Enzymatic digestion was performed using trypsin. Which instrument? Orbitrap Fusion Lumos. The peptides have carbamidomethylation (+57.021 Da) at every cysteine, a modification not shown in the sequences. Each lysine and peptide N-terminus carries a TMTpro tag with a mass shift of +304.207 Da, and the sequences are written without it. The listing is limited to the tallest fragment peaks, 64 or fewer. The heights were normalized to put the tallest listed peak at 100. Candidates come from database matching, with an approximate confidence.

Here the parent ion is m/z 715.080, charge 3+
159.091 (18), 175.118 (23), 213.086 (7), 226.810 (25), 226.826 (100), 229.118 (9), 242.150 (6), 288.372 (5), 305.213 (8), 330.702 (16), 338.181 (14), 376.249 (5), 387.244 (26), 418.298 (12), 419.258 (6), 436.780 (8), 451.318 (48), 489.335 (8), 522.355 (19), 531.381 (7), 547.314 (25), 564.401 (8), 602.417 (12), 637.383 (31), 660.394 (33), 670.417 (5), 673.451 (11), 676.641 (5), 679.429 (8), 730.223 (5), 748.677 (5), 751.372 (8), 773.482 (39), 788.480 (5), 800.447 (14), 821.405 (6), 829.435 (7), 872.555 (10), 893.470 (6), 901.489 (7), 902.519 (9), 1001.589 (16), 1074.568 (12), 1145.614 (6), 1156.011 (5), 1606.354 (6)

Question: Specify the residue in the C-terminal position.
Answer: K, lysine.

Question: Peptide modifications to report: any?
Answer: Yes, as follows: deamidation on N11.

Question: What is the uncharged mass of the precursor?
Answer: Applying (m/z − 1.00728) × 3 yields 2142.218 Da.

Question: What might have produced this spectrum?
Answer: NQILVELQTYN[+0.9840]AK
Probability correct: 0.99
Next best: none

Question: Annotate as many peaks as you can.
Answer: y1 at 451.32, y2 at 522.36, y3 at 637.38, y4 at 800.45, y5 at 901.49, b1 at 419.26, b2 at 547.31, b3 at 660.39, b4 at 773.48, b5 at 872.56, b6 at 1001.59, intact tag at 305.21

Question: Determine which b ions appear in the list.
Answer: b1, b2, b3, b4, b5 and b6.

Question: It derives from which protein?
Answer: Fimbrial assembly membrane protein (pilN, Q6MPI9), residues 72 to 84.